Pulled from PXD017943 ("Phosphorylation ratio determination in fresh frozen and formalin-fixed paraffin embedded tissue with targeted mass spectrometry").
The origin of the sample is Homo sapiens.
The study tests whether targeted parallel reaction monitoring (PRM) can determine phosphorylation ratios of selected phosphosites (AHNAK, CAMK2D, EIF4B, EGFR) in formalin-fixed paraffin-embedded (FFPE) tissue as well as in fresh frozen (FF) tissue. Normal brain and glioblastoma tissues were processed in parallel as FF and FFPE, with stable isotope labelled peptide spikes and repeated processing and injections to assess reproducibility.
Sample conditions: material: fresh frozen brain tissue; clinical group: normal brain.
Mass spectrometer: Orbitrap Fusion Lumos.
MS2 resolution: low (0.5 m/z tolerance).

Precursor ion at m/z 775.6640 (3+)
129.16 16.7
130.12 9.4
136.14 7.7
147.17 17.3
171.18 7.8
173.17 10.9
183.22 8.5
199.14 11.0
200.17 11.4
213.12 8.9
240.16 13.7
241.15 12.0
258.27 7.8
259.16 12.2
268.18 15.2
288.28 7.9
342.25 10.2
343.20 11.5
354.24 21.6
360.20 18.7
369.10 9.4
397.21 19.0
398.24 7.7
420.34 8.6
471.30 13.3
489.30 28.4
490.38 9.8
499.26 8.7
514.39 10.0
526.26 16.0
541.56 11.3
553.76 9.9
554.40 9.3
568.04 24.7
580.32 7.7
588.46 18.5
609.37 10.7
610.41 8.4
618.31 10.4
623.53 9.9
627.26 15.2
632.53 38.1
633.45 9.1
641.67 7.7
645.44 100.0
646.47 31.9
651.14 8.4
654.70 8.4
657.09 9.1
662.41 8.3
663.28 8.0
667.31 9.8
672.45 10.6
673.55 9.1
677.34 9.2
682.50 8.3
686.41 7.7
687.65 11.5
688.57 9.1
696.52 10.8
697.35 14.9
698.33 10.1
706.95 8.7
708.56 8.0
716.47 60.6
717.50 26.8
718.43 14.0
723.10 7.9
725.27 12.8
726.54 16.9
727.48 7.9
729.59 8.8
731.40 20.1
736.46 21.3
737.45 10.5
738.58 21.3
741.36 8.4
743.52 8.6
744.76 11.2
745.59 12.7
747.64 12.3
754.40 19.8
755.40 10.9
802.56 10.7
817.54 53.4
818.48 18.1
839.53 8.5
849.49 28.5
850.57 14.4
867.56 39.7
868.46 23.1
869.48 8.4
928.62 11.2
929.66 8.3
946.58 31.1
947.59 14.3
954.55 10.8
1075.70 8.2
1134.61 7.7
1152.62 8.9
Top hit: SEHPESSLSS(ph)EEETAGVENVK (80%) / SEHPESSLS(ph)SEEETAGVENVK (15%)
The peaks do not settle the modification site.
Organism: Homo sapiens
Matched peaks for the leading candidate: y1 at 147.17, y3 at 360.20, y4 at 489.30, y5 at 588.46, y6 at 645.44, y7 at 716.47, y8 at 817.54, y9 at 946.58, y10 at 1075.70, y12²⁺ at 686.41, b3 at 354.24, b5 at 580.32, b6 at 667.31, b7 at 754.40, b8 at 867.56, b9 at 954.55, y1-H2O at 129.16, y4-H2O at 471.30, b2-H2O at 199.14, b8-H2O at 849.49, b12-H3PO4²⁺ at 641.67, y4+i at 490.38, y6+i at 646.47, y7+i at 717.50, b7+i at 755.40, y8+i at 818.48, b8-H2O+i at 850.57, b8+i at 868.46, y9+i at 947.59